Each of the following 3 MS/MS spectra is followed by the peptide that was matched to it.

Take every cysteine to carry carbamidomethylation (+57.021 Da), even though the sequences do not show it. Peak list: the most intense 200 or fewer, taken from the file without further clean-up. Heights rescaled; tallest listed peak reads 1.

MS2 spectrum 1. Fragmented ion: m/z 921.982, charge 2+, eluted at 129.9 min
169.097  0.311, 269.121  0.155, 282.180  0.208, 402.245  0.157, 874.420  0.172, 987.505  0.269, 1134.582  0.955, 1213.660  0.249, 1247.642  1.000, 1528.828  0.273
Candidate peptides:
1. ENAPAIIFIDEIDAVGR (probable)
Ion assignments: 402.245 is y4 | 874.420 is y8 | 987.505 is y9 | 1134.582 is y10 | 1247.642 is y11 | 1528.828 is y14 | 169.097 is AP internal | 282.180 is PAI internal

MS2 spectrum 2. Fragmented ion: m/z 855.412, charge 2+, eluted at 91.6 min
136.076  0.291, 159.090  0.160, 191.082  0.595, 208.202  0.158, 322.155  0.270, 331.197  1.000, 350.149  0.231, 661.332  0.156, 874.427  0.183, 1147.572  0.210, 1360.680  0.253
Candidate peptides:
1. YWGGVCLNVGCIPSK (probable)
Ion assignments: 331.197 is y3 | 661.332 is y6 | 1360.680 is y13 | 350.149 is b2 | 322.155 is a2 | 136.076 is imm(Y) | 159.090 is imm(W)

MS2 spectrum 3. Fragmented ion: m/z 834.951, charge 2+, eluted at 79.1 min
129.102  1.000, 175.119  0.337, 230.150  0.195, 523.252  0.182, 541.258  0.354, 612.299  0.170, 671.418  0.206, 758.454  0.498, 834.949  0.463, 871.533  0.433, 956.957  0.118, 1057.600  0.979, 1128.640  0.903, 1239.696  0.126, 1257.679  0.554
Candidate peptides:
1. [Gln->pyro-Glu]-QATKEAGEISGLNVLR (probable)
Ion assignments: 175.119 is y1 | 671.418 is y6 | 758.454 is y7 | 871.533 is y8 | 1057.600 is y10 | 1128.640 is y11 | 1257.679 is y12 | 541.258 is b5 | 612.299 is b6 | 523.252 is b5-H2O | 834.949 is parent 2+ | 230.150 is TK internal

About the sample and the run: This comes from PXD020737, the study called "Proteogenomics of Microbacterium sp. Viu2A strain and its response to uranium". The specimen is from Microbacterium sp. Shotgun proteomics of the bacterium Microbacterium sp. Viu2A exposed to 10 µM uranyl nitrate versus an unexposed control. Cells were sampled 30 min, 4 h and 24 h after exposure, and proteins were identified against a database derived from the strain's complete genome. The sample was digested using trypsin. For these measurements the instrument was Q Exactive HF.